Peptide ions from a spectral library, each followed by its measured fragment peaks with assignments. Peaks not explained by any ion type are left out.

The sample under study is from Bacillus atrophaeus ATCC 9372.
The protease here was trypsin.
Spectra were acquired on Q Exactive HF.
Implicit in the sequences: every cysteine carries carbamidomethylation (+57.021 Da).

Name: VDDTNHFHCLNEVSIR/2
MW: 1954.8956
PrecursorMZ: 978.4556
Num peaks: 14
175.117 33 y1
474.303 38 y4
654.278 42 a6
682.280 49 b6
706.351 36 y11^2
813.886 36 y13^2
814.390 60 y13^2 M+1
829.346 55 b7
871.402 75 y14^2
969.436 38 prec-H2O^2
969.937 99 prec-NH3^2
990.492 97 y8
1127.553 100 y9
1274.614 73 y10
Est. probability: 0.99

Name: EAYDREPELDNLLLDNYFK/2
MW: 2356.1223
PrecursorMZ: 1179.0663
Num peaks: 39
276.171 12 y2-H2O
294.180 62 y2
343.162 14 LDN internal
393.141 11 DNY internal
457.242 33 y3
554.262 15 y4-NH3
571.286 95 y4
635.282 16 b5
666.784 18 b11^2
686.314 51 y5
723.331 37 b12^2
736.326 13 a6
764.318 48 b6
782.380 12 y6-NH3
799.396 53 y6
912.483 33 y7
939.980 50 y15^2
990.410 21 b8
1025.567 12 y8
1032.474 19 b17^2
1103.505 17 b9
1114.553 14 y18^2
1139.607 46 y9
1170.070 100 prec-H2O^2
1218.526 67 b10
1254.644 12 y10
1255.651 16 y10 M+1
1367.739 12 y11
1445.651 38 b12
1530.740 17 a13
1540.727 14 b13-H2O
1541.719 16 b13-NH3
1558.741 58 b13
1593.811 26 y13
1671.823 41 b14
1768.842 14 b15-H2O
1786.850 75 b15
1900.901 21 b16
2063.964 21 b17
Est. probability: 0.99

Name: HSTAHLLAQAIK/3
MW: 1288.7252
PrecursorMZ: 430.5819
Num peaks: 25
101.071 17 imm(Q)
110.071 100 imm(H)
129.102 57 y1-H2O
130.086 39 y1-NH3
147.112 48 y1
225.098 9 b2
260.197 9 y2
267.624 43 b5^2
271.140 11 AQA internal
324.165 33 b6^2
331.233 9 y3
379.173 14 b4-H2O
380.710 12 b7^2
384.225 11 LAQA internal
397.181 28 b4
416.226 21 b8^2
480.254 27 b9^2
506.248 13 a5
506.769 8 b10-H2O^2
515.774 10 b10^2
530.325 25 y5
534.242 35 b5
643.412 30 y6
756.494 14 y7
831.446 10 b8
Est. probability: 0.99